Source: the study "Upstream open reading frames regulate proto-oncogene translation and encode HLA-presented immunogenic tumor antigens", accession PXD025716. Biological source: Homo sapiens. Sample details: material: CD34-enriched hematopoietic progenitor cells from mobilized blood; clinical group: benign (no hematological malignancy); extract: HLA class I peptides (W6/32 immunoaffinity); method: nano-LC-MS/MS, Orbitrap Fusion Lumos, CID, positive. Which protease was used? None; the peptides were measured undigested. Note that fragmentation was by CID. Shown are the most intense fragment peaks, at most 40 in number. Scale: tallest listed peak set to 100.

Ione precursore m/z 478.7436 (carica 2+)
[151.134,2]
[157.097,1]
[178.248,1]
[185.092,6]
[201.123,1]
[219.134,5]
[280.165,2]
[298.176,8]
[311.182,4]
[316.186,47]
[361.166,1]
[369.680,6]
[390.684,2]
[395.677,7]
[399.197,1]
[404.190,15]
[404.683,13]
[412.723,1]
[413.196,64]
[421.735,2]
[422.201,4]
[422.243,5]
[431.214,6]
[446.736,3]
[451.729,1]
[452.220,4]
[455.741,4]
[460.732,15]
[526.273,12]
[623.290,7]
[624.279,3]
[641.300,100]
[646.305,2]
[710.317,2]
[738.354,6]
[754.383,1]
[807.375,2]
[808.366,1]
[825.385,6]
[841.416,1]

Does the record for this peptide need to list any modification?
No reportable modification.

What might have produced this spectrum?
GPRSQDPSL
Confidence: 0.99
Also possible: nothing close

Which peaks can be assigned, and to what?
- 641.300: b6+
- 413.196: b8++
- 316.186: y3+
- 404.190: b8-H2O++
- 404.683: b8-NH3++
- 526.273: b5+
- 298.176: y3-H2O+
- 623.290: b6-H2O+
- 825.385: b8+
- 431.214: y4+
- 369.680: b7++
- 185.092: int. PS
- 738.354: b7+
- 219.134: y2+
- 311.182: b3+
- 624.279: b6-NH3+
- 807.375: b8-H2O+
- 646.305: y6+
- 157.097: int. PS-CO
- 808.366: b8-NH3+
- 201.123: y2-H2O+
- 361.166: b7-NH3++

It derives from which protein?
Apoptosis-stimulating of p53 protein 2 (TP53BP2, Q13625), residues 93 to 101.

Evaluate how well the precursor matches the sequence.
A theoretical m/z of 478.7434 puts the error at +0.4 ppm.